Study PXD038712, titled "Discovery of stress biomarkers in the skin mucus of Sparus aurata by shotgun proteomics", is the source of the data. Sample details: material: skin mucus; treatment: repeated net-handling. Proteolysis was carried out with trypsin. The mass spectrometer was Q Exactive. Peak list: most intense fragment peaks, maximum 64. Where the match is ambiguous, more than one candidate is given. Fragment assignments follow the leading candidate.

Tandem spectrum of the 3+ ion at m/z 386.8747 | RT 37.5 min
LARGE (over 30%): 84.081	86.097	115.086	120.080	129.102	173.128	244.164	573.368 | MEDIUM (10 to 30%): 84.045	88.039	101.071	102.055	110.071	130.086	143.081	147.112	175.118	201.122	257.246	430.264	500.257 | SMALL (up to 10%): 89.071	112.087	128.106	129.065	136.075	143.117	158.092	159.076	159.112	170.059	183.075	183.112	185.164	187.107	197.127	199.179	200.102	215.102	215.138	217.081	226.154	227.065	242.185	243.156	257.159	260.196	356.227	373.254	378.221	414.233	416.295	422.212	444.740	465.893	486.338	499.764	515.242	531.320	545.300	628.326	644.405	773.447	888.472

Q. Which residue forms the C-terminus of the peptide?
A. Residue: lysine (K).

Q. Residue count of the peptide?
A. A total of 10 residues.

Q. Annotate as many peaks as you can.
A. 147.112 is y1 +K | 260.196 is y2 +L | 416.295 is y3 +R | 531.320 is y4 +D | 644.405 is y5 +L | 773.447 is y6 +E | 888.472 is y7 +D | 444.740 is y7^2 | 143.081 is b2 +AA | 129.102 is y1-18 | 130.086 is y1-17 | 242.185 is y2-18 | 257.159 is y4-18^2 | 378.221 is y6-18^2 | 499.764 is y8-18^2 | 500.257 is y8-17^2 | 115.086 is a2 | 84.045 is imm. E-18 | 84.081 is imm. K-17 | 86.097 is imm. L/I | 88.039 is imm. D | 101.071 is imm. Q | 102.055 is imm. E | 112.087 is imm. R-17

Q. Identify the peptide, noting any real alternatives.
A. {"AAQDELDRLK": 0.99}

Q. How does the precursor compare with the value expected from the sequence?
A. m/z (calc) = 386.8753; error = -1.5 ppm.

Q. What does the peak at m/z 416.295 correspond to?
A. Identity of m/z 416.295: y3 - the last 3 residues (RLK), charge 1+.